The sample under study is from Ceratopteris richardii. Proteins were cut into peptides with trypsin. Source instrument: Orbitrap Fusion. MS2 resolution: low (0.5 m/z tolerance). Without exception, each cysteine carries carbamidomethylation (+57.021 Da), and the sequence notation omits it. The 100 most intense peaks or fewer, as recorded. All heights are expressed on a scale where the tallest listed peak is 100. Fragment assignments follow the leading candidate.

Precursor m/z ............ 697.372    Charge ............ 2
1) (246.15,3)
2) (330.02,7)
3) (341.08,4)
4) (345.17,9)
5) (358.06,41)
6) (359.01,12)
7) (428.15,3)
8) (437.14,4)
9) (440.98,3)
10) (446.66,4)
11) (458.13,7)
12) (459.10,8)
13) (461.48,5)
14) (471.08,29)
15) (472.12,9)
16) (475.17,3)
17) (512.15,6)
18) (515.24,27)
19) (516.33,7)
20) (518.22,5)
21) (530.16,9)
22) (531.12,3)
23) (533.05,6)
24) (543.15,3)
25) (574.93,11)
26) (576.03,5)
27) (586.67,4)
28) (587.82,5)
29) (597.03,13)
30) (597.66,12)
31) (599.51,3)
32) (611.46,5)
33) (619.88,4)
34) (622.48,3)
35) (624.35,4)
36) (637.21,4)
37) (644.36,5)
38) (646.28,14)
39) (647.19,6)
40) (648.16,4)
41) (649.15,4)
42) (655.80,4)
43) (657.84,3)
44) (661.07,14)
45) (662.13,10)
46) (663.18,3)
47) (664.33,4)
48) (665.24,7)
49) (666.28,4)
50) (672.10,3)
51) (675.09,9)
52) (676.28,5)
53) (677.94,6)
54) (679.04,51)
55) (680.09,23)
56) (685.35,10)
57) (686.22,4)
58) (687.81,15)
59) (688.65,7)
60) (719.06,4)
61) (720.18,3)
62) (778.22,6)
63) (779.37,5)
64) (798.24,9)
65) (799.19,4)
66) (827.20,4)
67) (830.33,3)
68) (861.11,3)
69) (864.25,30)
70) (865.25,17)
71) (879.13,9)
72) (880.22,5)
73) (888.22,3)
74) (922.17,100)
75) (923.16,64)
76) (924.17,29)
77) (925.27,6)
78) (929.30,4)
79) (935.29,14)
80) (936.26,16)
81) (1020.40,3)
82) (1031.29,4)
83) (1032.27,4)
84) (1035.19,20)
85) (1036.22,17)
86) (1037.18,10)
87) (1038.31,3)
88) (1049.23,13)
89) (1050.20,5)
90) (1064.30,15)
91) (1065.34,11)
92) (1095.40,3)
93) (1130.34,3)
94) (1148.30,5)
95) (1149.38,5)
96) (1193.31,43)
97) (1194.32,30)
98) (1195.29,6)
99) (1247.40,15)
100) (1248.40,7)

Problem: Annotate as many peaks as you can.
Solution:
y2: 246.15
y3: 345.17
y4: 458.13
y5: 515.24
y7: 864.25
y8: 935.29
y9: 1064.30
y10: 1193.31
y10++: 597.03
b3: 330.02
b4: 459.10
b5: 530.16
b7: 879.13
b8: 936.26
b9: 1049.23
b10: 1148.30
b11: 1247.40
b5-H2O: 512.15
b6-H2O: 675.09
b7-H2O: 861.11
b9-H2O: 1031.29
b10-H2O: 1130.34
y5 iso1: 516.33
b5 iso1: 531.12
b6-H2O iso1: 676.28
y7 iso1: 865.25
b7 iso1: 880.22
b9 iso1: 1050.20
y9 iso1: 1065.34
b10 iso1: 1149.38
y10 iso1: 1194.32
b11 iso1: 1248.40

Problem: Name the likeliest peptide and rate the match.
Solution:
1) TVEEAYWGLVVK, 99%

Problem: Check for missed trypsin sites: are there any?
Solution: No missed sites.

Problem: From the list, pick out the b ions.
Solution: b3, b4, b5, b7, b8, b9, b10 and b11.

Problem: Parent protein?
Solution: Transaldolase (KP509_30G056600, A0A8T2R3M2), residues 172 to 183.